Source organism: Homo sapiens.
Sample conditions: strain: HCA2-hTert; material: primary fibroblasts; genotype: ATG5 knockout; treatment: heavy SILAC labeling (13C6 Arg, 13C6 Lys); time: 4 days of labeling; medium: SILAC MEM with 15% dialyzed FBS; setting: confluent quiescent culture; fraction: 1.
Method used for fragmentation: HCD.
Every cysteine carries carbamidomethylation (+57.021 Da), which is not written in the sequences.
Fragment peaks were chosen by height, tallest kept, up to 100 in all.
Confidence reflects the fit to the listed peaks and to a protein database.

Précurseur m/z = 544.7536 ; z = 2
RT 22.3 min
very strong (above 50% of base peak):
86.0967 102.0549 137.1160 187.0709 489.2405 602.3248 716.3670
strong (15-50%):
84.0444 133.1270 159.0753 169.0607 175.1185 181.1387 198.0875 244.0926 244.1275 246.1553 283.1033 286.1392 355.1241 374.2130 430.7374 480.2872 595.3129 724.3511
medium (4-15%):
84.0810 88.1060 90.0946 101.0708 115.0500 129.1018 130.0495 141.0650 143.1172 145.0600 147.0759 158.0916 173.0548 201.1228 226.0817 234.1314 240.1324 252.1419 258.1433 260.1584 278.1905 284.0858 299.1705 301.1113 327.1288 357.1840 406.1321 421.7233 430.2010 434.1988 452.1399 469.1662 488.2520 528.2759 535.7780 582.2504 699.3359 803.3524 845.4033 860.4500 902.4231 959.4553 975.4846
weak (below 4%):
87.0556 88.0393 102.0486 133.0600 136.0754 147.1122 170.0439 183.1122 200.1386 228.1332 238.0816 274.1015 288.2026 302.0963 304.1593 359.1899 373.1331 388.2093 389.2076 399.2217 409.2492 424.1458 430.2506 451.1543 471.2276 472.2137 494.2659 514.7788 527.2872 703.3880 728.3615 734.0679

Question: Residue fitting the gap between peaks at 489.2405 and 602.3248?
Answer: That is a gap of 113.0843, so it matches leucine or isoleucine (L/I) (residue mass 113.0841).

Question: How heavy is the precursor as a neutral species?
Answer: 1087.493 Da [(m/z − 1.00728) × 2].

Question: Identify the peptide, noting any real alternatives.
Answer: EGGENLDQAR
Confidence in the match: secure

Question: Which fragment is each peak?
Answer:
84.0444 Imm-E-H2O
86.0967 Imm-L/I
87.0556 Imm-N
88.0393 Imm-D
101.0708 Imm-Q
102.0549 a1
115.0500 internal GG
158.0916 y1-NH3
159.0753 a2
169.0607 b2-H2O
175.1185 y1
187.0709 b2
200.1386 internal NL-CO
226.0817 b3-H2O
228.1332 internal NL
244.0926 b3
246.1553 y2
283.1033 internal GEN-H2O
301.1113 internal GEN
355.1241 b4-H2O
357.1840 y3-NH3
373.1331 b4
374.2130 y3
469.1662 b5-H2O
471.2276 y4-H2O
472.2137 y4-NH3
489.2405 y4
582.2504 b6-H2O
602.3248 y5
699.3359 y6-NH3
716.3670 y6
845.4033 y7
902.4231 y8
959.4553 y9